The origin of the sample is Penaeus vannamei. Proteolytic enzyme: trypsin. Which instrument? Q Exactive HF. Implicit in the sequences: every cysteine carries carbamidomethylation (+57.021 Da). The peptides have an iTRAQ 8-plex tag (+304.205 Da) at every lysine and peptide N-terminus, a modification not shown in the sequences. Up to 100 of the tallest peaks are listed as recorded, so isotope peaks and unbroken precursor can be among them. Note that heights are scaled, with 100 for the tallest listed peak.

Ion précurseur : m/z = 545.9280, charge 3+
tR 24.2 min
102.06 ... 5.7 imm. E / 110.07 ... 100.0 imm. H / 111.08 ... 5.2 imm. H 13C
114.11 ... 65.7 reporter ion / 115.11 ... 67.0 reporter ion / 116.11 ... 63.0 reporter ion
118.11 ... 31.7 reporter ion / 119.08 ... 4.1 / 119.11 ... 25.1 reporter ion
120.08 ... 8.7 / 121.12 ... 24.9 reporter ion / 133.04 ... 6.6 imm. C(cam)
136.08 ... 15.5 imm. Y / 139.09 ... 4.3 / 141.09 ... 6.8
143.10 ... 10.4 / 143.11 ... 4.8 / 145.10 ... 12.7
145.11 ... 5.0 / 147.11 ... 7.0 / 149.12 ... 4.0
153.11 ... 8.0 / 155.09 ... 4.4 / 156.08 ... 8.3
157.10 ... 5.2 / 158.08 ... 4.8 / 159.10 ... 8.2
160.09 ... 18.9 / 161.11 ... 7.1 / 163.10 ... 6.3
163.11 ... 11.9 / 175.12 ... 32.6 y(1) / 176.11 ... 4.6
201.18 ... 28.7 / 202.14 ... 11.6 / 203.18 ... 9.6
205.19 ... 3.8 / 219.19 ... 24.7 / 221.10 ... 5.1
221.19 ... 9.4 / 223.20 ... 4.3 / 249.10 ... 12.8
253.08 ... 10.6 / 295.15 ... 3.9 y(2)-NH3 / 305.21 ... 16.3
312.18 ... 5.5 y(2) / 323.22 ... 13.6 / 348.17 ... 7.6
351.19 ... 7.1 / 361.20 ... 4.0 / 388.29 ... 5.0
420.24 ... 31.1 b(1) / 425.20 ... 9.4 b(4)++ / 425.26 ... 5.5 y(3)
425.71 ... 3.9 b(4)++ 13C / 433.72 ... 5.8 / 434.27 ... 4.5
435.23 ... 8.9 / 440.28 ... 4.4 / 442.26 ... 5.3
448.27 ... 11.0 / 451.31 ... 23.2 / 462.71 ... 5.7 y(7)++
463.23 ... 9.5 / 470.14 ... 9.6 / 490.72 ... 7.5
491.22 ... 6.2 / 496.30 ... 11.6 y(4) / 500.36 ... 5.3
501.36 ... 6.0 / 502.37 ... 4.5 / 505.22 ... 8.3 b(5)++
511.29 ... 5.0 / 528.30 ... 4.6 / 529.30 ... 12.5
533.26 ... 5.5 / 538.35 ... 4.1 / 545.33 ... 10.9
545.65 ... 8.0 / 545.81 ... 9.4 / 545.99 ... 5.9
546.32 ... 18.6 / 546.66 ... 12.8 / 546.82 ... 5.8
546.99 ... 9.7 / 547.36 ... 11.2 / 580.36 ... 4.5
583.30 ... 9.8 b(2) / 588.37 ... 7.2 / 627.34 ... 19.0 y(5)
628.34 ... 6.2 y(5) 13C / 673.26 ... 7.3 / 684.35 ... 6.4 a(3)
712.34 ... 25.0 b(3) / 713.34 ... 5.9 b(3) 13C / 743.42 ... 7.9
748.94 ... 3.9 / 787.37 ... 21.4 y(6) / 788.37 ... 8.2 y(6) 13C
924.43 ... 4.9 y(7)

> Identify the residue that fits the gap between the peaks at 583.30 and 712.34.
That is a gap of 129.04, so it matches glutamate (E) (residue mass 129.04).

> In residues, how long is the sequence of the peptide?
The peptide has 10 residues.

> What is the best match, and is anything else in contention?
DYEHCMALHR
Probability correct: 0.99

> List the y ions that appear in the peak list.
y1, y2, y3, y4, y5, y6 and y7.

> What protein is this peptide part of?
Putative spectrin beta chain, non-erythrocytic 2 isoform X1 (C7M84_022168, A0A423U7J3), residues 2234 to 2243 (not unique: other genes encoding it, 1).

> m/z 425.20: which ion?
m/z 425.20 is due to b(4)++, that is, the first 4 residues (DYEH), charge 2+.